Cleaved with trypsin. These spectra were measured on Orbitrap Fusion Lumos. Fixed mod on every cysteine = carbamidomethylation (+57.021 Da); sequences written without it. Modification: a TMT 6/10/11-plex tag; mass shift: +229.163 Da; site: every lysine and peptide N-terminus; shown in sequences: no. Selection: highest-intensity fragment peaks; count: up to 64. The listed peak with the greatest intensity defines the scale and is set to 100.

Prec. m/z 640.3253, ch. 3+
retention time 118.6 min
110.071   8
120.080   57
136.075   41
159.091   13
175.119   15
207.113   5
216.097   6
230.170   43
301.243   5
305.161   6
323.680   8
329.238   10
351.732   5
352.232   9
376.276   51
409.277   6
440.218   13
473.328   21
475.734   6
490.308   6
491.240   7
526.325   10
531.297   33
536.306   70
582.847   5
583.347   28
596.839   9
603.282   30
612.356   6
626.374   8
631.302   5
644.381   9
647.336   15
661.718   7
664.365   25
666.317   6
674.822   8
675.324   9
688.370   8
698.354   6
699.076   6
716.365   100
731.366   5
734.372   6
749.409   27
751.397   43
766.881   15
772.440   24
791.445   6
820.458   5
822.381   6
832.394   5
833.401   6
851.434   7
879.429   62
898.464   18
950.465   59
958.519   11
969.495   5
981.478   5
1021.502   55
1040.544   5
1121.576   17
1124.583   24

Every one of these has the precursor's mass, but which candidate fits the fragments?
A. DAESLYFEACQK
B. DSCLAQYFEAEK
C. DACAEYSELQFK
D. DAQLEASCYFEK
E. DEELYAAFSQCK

Answer: E
b and y ions matched to peaks: 2 for A, 2 for B, 1 for C, 1 for D and 12 for E.

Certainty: very strong
Labelled peaks:
120.08: imm F
136.08: imm Y
216.10: int. SQ
230.17: intact tag
376.28: y1
536.31: y2
603.28: b3
647.34: y3-NH3
664.37: y3
688.37: a4
698.35: b4-H2O
716.37: b4
734.37: y4-NH3
751.40: y4
851.43: a5
879.43: b5
898.46: y5
950.47: b6
969.50: y6
1021.50: b7
1040.54: y7